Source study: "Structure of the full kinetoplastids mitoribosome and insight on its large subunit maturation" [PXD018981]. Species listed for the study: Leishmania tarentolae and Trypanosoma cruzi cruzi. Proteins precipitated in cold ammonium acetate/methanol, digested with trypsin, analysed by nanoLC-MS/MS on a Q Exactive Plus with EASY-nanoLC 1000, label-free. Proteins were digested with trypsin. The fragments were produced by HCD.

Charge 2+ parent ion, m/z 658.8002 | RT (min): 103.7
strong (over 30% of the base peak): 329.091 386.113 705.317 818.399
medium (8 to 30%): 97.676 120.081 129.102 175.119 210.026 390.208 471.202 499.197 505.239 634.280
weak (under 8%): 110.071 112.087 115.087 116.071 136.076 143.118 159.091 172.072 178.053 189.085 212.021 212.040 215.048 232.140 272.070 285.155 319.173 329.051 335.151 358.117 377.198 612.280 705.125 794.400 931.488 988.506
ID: C[+39.9949]AGGGLLAEDASGR (prob. 75%)
Observed mass: 1315.586 Da
Peak labels: immonium R-NH3 112.087, int(GGG) 172.072, y1 175.119, b2 215.048, y2 232.140, b3 272.070, int(GGGL) 285.155, y3 319.173, b4 329.091, a5 358.117, b5 386.113, y4 390.208, a6 471.202, b6 499.197, y5 505.239, b7 612.280, y6 634.280, y7 705.317, y8 818.399, y9 931.488, y10 988.506